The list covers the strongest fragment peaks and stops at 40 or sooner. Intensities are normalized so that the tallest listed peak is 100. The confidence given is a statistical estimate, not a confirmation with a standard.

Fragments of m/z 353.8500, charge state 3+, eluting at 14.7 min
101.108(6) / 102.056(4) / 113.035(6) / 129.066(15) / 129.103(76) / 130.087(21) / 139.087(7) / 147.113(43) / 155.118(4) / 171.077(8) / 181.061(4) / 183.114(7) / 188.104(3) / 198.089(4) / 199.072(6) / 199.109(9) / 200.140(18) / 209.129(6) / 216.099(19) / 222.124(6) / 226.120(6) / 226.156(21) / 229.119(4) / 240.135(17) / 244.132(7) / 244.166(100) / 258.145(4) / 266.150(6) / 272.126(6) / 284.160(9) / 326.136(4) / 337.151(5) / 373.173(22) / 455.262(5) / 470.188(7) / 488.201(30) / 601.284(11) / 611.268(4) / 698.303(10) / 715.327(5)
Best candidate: TNIDEKDPK (fairly confident)
Modifications: none | Precursor error: +3.5 ppm | Bond coverage: 3 of 8 | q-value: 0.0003 | Order not fixed by the main ion series: T1-N2, I3-D7
Peak labels: 101.108: Imm-K; 102.056: Imm-E; 129.103: y1-H2O; 130.087: y1-NH3; 147.113: y1; 188.104: a2; 198.089: b2-H2O; 199.072: b2-NH3; 216.099: b2; 226.156: y2-H2O; 244.166: y2; 373.173: internal DEK; 488.201: internal DEKD

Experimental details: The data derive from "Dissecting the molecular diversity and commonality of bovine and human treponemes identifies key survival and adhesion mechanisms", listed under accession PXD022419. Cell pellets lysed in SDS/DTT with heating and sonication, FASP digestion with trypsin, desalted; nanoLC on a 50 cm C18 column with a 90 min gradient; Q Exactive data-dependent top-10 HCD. Experimental condition: material: cell pellet. The digesting enzyme was trypsin. Run on Q Exactive.